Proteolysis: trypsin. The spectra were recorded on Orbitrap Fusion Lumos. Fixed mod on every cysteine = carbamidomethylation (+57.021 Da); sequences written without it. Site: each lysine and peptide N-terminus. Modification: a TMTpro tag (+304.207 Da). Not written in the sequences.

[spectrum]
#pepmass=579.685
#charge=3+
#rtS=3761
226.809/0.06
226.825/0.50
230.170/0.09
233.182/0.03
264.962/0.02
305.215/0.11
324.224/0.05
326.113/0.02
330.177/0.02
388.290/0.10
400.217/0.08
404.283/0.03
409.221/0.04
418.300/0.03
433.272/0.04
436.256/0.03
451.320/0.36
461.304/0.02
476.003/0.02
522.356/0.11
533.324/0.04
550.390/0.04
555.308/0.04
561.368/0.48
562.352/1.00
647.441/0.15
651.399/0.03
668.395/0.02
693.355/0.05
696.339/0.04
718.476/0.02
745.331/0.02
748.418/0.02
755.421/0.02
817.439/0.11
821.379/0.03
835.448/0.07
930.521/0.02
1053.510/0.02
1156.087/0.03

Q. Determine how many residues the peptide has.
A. 11 residues in total.

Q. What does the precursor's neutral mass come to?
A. Multiplying (m/z − 1.00728) by 3 gives a neutral mass of 1736.033 Da.

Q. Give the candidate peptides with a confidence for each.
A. LDQSSLAAPVK
Estimated confidence: 0.99
Next best: none

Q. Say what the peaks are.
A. 451.32 y1 | 647.44 y3 | 305.22 tag ion | 817.44 b5-H2O | 835.45 b5 | 324.22 y3^2+ | 533.32 b2 | 550.39 y2 | 418.30 b1 | 718.48 y4 | 930.52 b6-H2O | 748.42 b4